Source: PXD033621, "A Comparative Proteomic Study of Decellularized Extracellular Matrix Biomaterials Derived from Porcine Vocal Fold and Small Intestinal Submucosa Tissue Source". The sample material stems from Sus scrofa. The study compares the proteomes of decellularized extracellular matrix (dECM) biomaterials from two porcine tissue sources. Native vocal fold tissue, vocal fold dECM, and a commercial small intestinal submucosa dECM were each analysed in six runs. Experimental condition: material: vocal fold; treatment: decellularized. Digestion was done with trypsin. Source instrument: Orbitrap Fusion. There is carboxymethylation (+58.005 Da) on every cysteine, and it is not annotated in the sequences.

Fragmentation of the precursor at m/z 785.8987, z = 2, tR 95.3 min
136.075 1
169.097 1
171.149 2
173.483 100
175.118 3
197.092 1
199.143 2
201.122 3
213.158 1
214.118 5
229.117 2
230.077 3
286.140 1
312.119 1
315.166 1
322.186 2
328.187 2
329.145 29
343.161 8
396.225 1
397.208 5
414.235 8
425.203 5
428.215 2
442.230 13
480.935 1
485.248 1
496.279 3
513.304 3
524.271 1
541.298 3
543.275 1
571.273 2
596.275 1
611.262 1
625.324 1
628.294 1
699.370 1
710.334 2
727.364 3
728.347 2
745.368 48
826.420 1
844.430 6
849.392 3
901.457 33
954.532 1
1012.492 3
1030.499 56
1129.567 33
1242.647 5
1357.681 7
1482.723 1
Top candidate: VNDLVEGVPYYFR [99%]
Formula: C74H107N17O21 | Calculated monoisotopic mass: 1569.7827 Da | Precursor error: +0.1 ppm | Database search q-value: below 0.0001 | Precursor neutral mass: 1569.783 Da | Stretches of unproven order: V1-N2, P9-Y10
Identified fragments: 136.075: imm. Y | 175.118: y1 | 197.092: b2-NH3 | 201.122: internal DL-CO | 213.158: internal LV | 214.118: b2 | 229.117: internal DL | 230.077: internal ND | 286.140: internal VEG | 312.119: b3-NH3 | 322.186: y2 | 328.187: internal DLV | 329.145: b3 | 343.161: internal NDL | 414.235: a4 | 425.203: b4-NH3 | 442.230: b4 | 485.248: y3 | 513.304: a5 | 524.271: b5-NH3 | 541.298: b5 | 699.370: a7 | 710.334: b7-NH3 | 727.364: b7 | 728.347: y5-NH3 | 745.368: y5 | 826.420: b8 | 844.430: y6 | 901.457: y7 | 1012.492: y8-H2O | 1030.499: y8 | 1129.567: y9 | 1242.647: y10 | 1357.681: y11